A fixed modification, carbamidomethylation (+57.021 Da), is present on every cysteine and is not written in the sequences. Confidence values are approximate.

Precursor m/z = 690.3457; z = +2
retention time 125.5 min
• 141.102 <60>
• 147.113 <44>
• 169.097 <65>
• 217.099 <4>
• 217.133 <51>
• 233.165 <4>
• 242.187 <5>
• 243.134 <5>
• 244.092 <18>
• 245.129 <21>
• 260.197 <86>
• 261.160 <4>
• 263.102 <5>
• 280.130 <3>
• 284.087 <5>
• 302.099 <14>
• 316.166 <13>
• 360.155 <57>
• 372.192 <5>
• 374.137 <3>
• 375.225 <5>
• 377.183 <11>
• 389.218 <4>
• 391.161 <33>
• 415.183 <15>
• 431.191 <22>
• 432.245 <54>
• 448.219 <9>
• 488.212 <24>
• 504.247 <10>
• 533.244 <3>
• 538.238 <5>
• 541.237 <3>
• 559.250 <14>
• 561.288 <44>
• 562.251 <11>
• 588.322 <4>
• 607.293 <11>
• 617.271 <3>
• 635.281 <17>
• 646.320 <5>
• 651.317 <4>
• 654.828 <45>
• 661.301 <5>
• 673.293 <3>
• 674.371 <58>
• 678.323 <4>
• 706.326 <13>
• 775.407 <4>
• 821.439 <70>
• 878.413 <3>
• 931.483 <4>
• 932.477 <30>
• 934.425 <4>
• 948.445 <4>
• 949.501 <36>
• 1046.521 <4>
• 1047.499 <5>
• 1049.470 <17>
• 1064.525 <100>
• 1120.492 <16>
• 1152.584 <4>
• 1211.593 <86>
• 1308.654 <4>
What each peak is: a2 141.102, y1 147.113, b2 169.097, internal PF-CO 217.133, internal FL-CO 233.165, y2-H2O 242.187, internal LE 243.134, internal DQ 244.092, internal PF 245.129, y2 260.197, internal FL 261.160, internal FD 263.102, internal EGD-H2O 284.087, internal EGD 302.099, b3 316.166, internal PFD 360.155, y3 375.225, internal QFL 389.218, internal FDQ 391.161, internal LEGD 415.183, b4 431.191, y4 432.245, internal PFDQ 488.212, internal DQFL 504.247, b5-H2O 541.237, b5 559.250, y5 561.288, internal PFDQF 635.281, y11^2+ 654.828, y6 674.371, a6 678.323, b6 706.326, y7 821.439, y8-H2O 931.483, y8-NH3 932.477, b8 948.445, y8 949.501, y9-H2O 1046.521, y9-NH3 1047.499, y9 1064.525, b10 1120.492, y10 1211.593, y11 1308.654
Peptide call: APFDQFLEGDIK [0.99]
PTMs: none
Elemental formula: C64H94N14O20
Calculated mass: 1378.6769 Da
Backbone bonds with an ion: 11 of 11
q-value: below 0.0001
Protein's organism: Bdellovibrio bacteriovorus
Order not fixed by the main ion series: none

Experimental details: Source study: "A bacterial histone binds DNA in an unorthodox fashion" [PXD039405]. The protease here was trypsin. Fragmentation | HCD.